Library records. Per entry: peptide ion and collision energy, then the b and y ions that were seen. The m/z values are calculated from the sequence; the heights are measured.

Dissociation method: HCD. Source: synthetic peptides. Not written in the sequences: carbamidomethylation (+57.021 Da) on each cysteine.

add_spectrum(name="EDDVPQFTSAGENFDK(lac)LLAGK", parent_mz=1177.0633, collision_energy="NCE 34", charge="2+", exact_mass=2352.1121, moz=np.array([147.11, 204.13, 275.17, 360.10, 388.26, 501.34, 701.46, 816.48, 932.40, 963.55, 1077.59, 1263.66, 1334.70, 1421.73, 1522.77, 1669.84]), relInt=np.array([314, 835, 1000, 873, 793, 270, 316, 161, 140, 147, 298, 417, 214, 350, 390, 301]), ion=["y1", "y2", "y3", "b3", "y4", "y5", "y6", "y7", "b8", "y8", "y9", "y11", "y12", "y13", "y14", "y15"])

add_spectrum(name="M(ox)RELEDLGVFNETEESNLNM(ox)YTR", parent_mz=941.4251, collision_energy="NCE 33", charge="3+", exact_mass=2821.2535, moz=np.array([175.12, 276.17, 439.23, 480.73, 586.27, 675.31, 700.31, 725.34, 790.34, 813.39, 903.42, 927.44, 960.43, 960.45, 1014.47, 1059.51, 1143.51, 1206.58, 1272.55, 1320.63, 1373.60, 1616.69]), relInt=np.array([398, 159, 193, 190, 109, 147, 359, 146, 406, 273, 246, 205, 828, 828, 476, 1000, 273, 364, 182, 117, 278, 72]), ion=["y1", "y2", "y3", "b8++", "y4", "b5", "y5", "b12++", "b6", "y6", "b7", "y7", "y16++", "b8", "y8", "b9", "y9", "b10", "y10", "b11", "y11", "y13"])

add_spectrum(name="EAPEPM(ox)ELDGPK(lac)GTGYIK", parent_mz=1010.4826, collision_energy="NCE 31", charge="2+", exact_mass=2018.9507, moz=np.array([147.11, 201.09, 260.20, 298.14, 423.26, 480.28, 496.77, 581.33, 638.35, 671.27, 797.40, 800.31, 861.92, 910.44, 913.40, 935.52, 945.96, 992.54, 1107.57, 1220.65, 1349.69, 1593.78]), relInt=np.array([243, 61, 48, 36, 20, 67, 3, 68, 158, 6, 1000, 13, 38, 387, 62, 109, 93, 453, 188, 60, 81, 153]), ion=["y1", "b2", "y2", "b3", "y3", "y4", "y9++", "y5", "y6", "b6", "y14++", "b7", "y15++", "y16++", "b8", "y8", "y17++", "y9", "y10", "y11", "y12", "y14"])

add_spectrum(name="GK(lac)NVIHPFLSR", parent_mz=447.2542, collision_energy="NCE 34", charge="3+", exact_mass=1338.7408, moz=np.array([175.12, 258.14, 262.15, 310.18, 372.19, 375.24, 378.71, 471.26, 522.30, 541.81, 619.36, 756.42, 869.50]), relInt=np.array([299, 122, 33, 110, 69, 112, 144, 33, 163, 31, 1000, 269, 145]), ion=["y1", "b2", "y2", "y5++", "b3", "y3", "y6++", "b4", "y4", "y9++", "y5", "y6", "y7"])

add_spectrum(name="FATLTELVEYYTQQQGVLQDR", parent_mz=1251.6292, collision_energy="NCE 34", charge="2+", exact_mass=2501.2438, moz=np.array([175.12, 219.11, 290.15, 320.16, 418.20, 433.24, 531.29, 534.29, 630.36, 663.33, 687.38, 776.42, 815.44, 875.49, 943.50, 1004.53, 1071.55, 1172.60, 1335.67, 1498.73, 1627.77, 1726.84, 1839.92, 1968.97]), relInt=np.array([747, 324, 263, 451, 295, 64, 556, 63, 123, 163, 565, 104, 330, 79, 379, 39, 337, 823, 1000, 875, 902, 600, 219, 117]), ion=["y1", "b2", "y2", "b3", "y3", "b4", "y4", "b5", "y5", "b6", "y6", "b7", "y7", "b8", "y8", "b9", "y9", "y10", "y11", "y12", "y13", "y14", "y15", "y16"])

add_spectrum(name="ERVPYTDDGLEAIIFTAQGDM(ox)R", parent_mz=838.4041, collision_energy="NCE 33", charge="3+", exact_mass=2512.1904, moz=np.array([175.12, 286.15, 311.63, 322.15, 385.22, 431.21, 437.18, 494.20, 517.23, 573.77, 622.26, 638.30, 645.34, 673.81, 693.30, 730.36, 746.38, 786.90, 794.35, 861.41, 941.41, 946.48, 976.44, 1016.47, 1033.46, 1054.50, 1146.54, 1167.58, 1238.62, 1275.59, 1346.62, 1367.66, 1459.71, 1572.79]), relInt=np.array([238, 40, 21, 466, 228, 24, 36, 346, 185, 312, 388, 548, 110, 587, 472, 693, 86, 26, 665, 198, 897, 26, 274, 65, 702, 627, 402, 127, 70, 351, 1000, 37, 508, 107]), ion=["y1", "b2", "y5++", "y2", "b3", "b7++", "y3", "y4", "b9++", "b10++", "y5", "b11++", "b5", "b12++", "y6", "b13++", "b6", "b14++", "y7", "b7", "y8", "b17++", "b8", "y18++", "b9", "y9", "b10", "y10", "y11", "b11", "b12", "y12", "b13", "b14"])